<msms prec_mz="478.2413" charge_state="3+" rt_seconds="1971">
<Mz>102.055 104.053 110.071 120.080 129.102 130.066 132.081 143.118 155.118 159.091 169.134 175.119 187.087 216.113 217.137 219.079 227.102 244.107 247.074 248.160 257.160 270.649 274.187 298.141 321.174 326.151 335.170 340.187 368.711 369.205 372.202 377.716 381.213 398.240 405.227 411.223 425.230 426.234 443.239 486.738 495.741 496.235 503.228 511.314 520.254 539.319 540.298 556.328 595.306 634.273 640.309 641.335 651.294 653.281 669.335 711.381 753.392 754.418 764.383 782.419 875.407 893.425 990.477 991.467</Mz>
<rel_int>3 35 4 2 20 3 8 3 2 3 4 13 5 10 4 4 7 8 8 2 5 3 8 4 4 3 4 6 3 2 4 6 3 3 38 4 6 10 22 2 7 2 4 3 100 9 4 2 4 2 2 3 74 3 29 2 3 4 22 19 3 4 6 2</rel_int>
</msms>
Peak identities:
ion	m/z
y1 +R	175.12
y2 +V	274.19
y3 +M	405.23
y4 +D	520.25
y5 +M	651.29
y5^2	326.15
y6 +L	764.38
y7 +E	893.43
y8 +P	990.48
y8^2	495.74
y10^2 +KA	595.31
b2 +GW	244.11
b3 +K	372.20
b4 +A	443.24
b5 +P	540.30
b5^2	270.65
b6 +E	669.34
b6^2	335.17
b7 +L	782.42
y2-NH3	257.16
y4-NH3	503.23
y5-NH3	634.27
y7-H2O	875.41
y8-H2O^2	486.74
b4-H2O	425.23
a2	216.11
int MD-CO	219.08
int PE	227.10
int MD	247.07
int APE	298.14
int PEL	340.19
int APEL	411.22
int KAPE	426.23
immonium E	102.06
immonium M	104.05
immonium W	159.09
Match: GWKAPELMDMVR
Confidence: almost certain
Lower-ranked matches: none
Chemical formula: C63H101N17O17S2; Calculated monoisotopic mass: 1431.7003 Da; Precursor error: +1.3 ppm; Share of listed intensity explained: 81%; Bonds covered: 10 of 11; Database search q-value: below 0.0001; Protein: alpha-L-fucosidase (Amuc_0010, B2UL68); Protein positions: 290-301; Species: Akkermansia muciniphila; Neutral mass: 1431.702 Da

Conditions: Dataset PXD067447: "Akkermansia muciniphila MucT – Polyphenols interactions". The sample is from Akkermansia muciniphila ATCC BAA-835. Sample details: strain: MucT (ATCC BAA-835); material: cells; medium: basal medium; treatment: vehicle control; time: 21 h. Proteolysis: trypsin. Peptides were fragmented with HCD and the spectra were recorded on Orbitrap Exploris 480.